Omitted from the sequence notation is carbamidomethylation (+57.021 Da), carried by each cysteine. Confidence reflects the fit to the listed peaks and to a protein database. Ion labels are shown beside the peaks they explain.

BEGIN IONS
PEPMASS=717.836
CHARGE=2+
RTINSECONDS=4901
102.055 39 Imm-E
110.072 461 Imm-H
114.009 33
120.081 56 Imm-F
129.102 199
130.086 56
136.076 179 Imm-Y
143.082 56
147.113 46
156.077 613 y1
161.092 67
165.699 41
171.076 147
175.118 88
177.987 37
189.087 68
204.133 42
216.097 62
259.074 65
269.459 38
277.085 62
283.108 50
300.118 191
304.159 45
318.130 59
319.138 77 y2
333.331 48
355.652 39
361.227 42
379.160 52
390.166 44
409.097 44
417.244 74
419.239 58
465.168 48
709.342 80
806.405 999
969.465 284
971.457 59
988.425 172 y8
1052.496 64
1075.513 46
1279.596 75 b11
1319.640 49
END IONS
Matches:
#1 KGNFPNELESYH: 0.90
Elemental formula: C64H91N17O21; Theoretical neutral mass: 1433.6575 Da; Matched intensity: 32%; Backbone bonds with an ion: 3 of 11; Protein's organism: Helicobacter pylori; Observed mass: 1433.657 Da

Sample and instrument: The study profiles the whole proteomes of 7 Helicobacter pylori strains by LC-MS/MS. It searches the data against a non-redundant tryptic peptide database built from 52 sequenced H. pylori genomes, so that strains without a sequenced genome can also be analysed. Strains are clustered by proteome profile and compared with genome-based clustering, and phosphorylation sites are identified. Conditions of this sample: organism: Helicobacter pylori. Digestion enzyme: trypsin.